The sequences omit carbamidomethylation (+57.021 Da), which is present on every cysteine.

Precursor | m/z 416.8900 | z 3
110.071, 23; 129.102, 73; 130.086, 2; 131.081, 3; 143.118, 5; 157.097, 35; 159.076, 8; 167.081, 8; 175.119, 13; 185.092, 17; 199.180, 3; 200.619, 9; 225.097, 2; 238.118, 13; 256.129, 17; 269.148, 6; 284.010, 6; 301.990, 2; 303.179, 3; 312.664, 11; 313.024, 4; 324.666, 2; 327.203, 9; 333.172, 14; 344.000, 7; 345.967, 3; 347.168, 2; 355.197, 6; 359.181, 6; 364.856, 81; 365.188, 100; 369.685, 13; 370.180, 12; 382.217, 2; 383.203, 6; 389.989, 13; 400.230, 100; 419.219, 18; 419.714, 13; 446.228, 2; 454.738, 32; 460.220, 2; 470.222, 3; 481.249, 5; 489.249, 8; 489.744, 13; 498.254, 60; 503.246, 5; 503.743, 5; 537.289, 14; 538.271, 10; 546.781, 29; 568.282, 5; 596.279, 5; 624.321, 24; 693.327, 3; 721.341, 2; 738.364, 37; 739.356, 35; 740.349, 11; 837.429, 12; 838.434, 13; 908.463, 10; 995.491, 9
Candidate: GVPSAVNSHPQR
Estimated confidence: strong
Next best: nothing close
PTMs: none
Chemical formula: C52H85N19O17
Precursor error: +8.9 ppm
Explained intensity: 80%
Bonds covered: 10 of 11
Species: Homo sapiens
Residues the ladder does not order: G1-V2
Labelled peaks:
* 110.071 = imm(H)
* 129.102 = a2
* 131.081 = int(SA-CO)
* 157.097 = b2
* 159.076 = int(SA)
* 167.081 = int(PS-H2O)
* 175.119 = y1
* 185.092 = int(PS)
* 200.619 = y3++
* 225.097 = int(SH)
* 238.118 = int(PSA-H2O)
* 256.129 = int(PSA)
* 269.148 = y4++
* 303.179 = y2
* 312.664 = y5++
* 355.197 = int(VPSA)
* 364.856 = y10+++
* 365.188 = y10+++ 13C
* 369.685 = y6++
* 382.217 = y3-H2O
* 383.203 = y3-NH3
* 400.230 = y3
* 419.219 = y7++
* 446.228 = y8-NH3++
* 454.738 = y8++
* 489.249 = y9-H2O++
* 489.744 = y9-NH3++
* 498.254 = y9++
* 537.289 = y4
* 538.271 = y10-NH3++
* 546.781 = y10++
* 624.321 = y5
* 721.341 = y6-NH3
* 738.364 = y6
* 837.429 = y7
* 908.463 = y8

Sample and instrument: Sample origin: Homo sapiens. MS/MS fragmentation: HCD.